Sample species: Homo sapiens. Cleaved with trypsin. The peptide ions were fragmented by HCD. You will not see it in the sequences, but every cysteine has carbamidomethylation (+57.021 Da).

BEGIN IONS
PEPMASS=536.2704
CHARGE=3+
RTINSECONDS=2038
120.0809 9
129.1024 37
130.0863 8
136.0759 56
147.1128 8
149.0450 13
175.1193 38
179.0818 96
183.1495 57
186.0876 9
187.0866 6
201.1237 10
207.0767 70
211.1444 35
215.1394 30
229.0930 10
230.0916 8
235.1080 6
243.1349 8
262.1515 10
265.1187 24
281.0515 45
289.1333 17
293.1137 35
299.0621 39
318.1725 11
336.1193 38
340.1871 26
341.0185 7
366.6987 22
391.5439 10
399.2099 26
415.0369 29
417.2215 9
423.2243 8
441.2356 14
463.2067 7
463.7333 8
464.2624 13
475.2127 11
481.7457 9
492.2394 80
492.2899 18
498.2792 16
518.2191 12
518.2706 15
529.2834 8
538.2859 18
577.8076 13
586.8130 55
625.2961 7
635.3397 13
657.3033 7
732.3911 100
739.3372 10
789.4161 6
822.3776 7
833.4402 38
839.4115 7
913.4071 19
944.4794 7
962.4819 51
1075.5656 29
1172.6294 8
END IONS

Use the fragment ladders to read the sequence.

The neutral mass is 1605.789 Da for the 3+ precursor at m/z 536.2704.

y ladder as read from the C-terminus, with water plus a proton (19.018) as the base:
y1 175.1193: +156.1015 = R
y2 262.1515: +87.0322 = S
y3 399.2099: +137.0584 = H
y4 498.2792: +99.0693 = V
y5 635.3397: +137.0605 = H
y6 732.3911: +97.0514 = P
y7 833.4402: +101.0491 = T
y8 962.4819: +129.0417 = E
y9 1075.5656: +113.0837 = L/I
y10 1172.6294: +97.0638 = P
Intact peptide (MH+) less the final y ion: 434.17 = a gap that this step does not resolve

The b series goes from the N-terminus, and its starting value is a proton (1.007):
b1 207.0767: +206.0694 = Y with the terminal +43.01
b2 336.1193: +129.0426 = E

The complement of y 1172.6294 lies 99.06 from b 336.1193: V

The peptide comes out as [Carbamyl]-YEVPLETPHVHSR, calculated mass 1605.790 Da. The mass differences alone cannot distinguish L from I.

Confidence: 99%
Explained peaks:
136.0759 immonium Y
175.1193 y1
179.0818 a1
183.1495 int. PL-CO
207.0767 b1
211.1444 int. PL
215.1394 int. LE-CO
243.1349 int. LE
262.1515 y2
318.1725 y5++
336.1193 b2
340.1871 int. PLE
366.6987 y6++
391.5439 y10+++
399.2099 y3
417.2215 y7++
441.2356 int. PLET
481.7457 y8++
498.2792 y4
529.2834 y9-H2O++
538.2859 y9++
577.8076 y10-H2O++
586.8130 y10++
635.3397 y5
732.3911 y6
833.4402 y7
944.4794 y8-H2O
962.4819 y8
1075.5656 y9
1172.6294 y10